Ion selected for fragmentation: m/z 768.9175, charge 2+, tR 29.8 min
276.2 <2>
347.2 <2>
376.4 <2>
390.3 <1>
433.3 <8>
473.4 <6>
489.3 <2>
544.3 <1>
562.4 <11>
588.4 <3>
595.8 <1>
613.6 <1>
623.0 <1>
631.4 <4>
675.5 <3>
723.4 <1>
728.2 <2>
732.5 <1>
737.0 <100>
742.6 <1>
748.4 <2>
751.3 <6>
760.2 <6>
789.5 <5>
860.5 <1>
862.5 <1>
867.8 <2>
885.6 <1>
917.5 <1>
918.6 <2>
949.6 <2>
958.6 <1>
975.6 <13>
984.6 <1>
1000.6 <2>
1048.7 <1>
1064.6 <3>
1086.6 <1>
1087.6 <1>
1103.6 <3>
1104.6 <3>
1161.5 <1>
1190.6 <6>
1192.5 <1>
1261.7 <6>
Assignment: [+229.1629]-C[+57.0215]VVGSQGM[+15.9949]PK[+229.1629]
Estimated probability: 90%
Modifications: a TMT 6/10/11-plex tag on the N-terminus, carbamidomethylation on C1, oxidation on M8 and a TMT 6/10/11-plex tag on K10 | Formula: C59[13C]8H115N15[15N]2O19S2 | Error: -0.1 ppm | Intensity explained: 12% | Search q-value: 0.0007 | From protein: T-complex protein 1 subunit alpha (TCP1, P17987) | Residues: 218-227 | Organism: Homo sapiens | Measured neutral mass: 1535.820 Da | Specificity: one end was not made by the enzyme
Fragment annotation:
760.2,precursor-H2O 2+
473.4,y2
588.4,b3
1064.6,b8
949.6,y7
489.3,b2
376.4,y1
860.5,b6
732.5,b5

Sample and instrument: Source species: Homo sapiens. Sample conditions: run type: fraction series; strain: Jurkat; material: cells; health: T-cell acute lymphoblastic leukemia cell line; time: 4 hours; tmt channels: vehicle (DMSO) x3, ALV1 1 µM, ALV2 1 µM; fraction: 14. Peptides were produced with trypsin as the protease. Setup: Orbitrap Fusion Lumos, CID. Fragments were measured at unit resolution, so match them within 0.5 m/z.